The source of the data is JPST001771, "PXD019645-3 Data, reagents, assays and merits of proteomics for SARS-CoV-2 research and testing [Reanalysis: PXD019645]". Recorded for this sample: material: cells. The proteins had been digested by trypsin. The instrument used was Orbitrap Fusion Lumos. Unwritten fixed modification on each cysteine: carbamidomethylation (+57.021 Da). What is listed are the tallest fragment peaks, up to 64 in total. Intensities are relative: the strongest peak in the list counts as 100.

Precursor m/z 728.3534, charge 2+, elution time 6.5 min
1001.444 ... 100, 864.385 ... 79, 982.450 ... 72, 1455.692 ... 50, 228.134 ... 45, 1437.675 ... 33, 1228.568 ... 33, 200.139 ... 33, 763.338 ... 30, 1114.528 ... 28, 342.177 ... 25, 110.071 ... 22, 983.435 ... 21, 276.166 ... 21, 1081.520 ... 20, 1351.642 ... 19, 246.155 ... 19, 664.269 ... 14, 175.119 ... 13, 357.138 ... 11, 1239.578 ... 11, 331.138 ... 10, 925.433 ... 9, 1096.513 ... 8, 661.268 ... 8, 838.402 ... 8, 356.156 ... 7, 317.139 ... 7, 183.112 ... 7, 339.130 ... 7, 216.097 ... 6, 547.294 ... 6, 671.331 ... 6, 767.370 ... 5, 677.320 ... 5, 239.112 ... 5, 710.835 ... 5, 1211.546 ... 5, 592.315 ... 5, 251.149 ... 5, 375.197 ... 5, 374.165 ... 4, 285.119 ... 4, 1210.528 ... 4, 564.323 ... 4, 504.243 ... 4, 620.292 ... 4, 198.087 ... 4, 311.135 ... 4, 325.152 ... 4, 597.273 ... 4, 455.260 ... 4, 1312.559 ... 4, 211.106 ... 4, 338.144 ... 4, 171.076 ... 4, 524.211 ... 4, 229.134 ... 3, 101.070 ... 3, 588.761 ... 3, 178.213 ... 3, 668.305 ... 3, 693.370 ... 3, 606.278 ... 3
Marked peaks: immonium H = 110.071, y1 = 175.119, a2 = 200.139, b2-NH3 = 211.106, b2 = 228.134, internal HT = 239.112, y2 = 246.155, internal LH = 251.149, b3-NH3 = 325.152, b3 = 342.177, y3 = 375.197, b4 = 455.260, y4 = 504.243, a5 = 564.323, b5 = 592.315, y10-NH3^2 = 606.278, y5 = 664.269, y11^2 = 671.331, b6 = 693.370, y6 = 763.338, y7 = 864.385, y8-H2O = 983.435, y8 = 1001.444, y9-H2O = 1096.513, y9 = 1114.528, y10-NH3 = 1211.546, y10 = 1228.568, p = 1455.692
Putative IDs:
* NLNLHTVCEEAR: high, 99%
PTMs: only the fixed ones
Formula: C59H98N20O21S
Precursor error: -0.9 ppm
Matched intensity: 63%
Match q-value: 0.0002
Measured neutral mass: 1454.692 Da
Residues whose order the peaks leave open: none